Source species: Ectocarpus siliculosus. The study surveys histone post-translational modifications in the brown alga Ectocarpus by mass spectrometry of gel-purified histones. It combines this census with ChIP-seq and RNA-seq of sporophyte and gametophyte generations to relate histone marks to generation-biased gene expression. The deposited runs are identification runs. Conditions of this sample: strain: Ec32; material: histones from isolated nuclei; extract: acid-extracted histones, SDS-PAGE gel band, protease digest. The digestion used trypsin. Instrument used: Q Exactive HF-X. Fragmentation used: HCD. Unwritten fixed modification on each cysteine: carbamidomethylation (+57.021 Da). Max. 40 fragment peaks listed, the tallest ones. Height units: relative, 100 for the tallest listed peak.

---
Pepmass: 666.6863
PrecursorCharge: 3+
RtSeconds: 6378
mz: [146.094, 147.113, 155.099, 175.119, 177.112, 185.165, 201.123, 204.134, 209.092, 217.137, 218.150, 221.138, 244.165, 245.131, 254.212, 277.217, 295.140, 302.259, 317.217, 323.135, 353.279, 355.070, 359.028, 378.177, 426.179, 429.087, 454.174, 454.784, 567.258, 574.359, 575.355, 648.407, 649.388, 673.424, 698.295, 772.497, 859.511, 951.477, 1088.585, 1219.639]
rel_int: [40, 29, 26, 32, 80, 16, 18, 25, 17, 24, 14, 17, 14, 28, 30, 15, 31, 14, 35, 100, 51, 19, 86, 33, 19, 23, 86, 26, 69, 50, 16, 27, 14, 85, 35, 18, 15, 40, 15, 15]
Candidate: [Gln->pyro-Glu]-QPGGMLMLVDNSVVGSIIGK
Estimated confidence: 99%
Theoretical neutral mass: 1997.0326 Da
Precursor mass error: +2.3 ppm
Explained intensity: 51%
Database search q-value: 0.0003
Source protein: K Homology domain-containing protein (Esi_0037_0044, D8LLL1)
Residues: 569-588
Precursor neutral mass: 1997.037 Da
Peak assignments: 147.113 [y1]; 201.123 [internal SI]; 204.134 [y2]; 209.092 [b2]; 217.137 [internal ML-28]; 245.131 [internal ML]; 295.140 [a4]; 317.217 [y3]; 323.135 [b4]; 426.179 [a5]; 454.174 [b5]; 567.258 [b6]; 574.359 [y6]; 673.424 [y7]; 698.295 [b7]; 772.497 [y8]; 1088.585 [y11]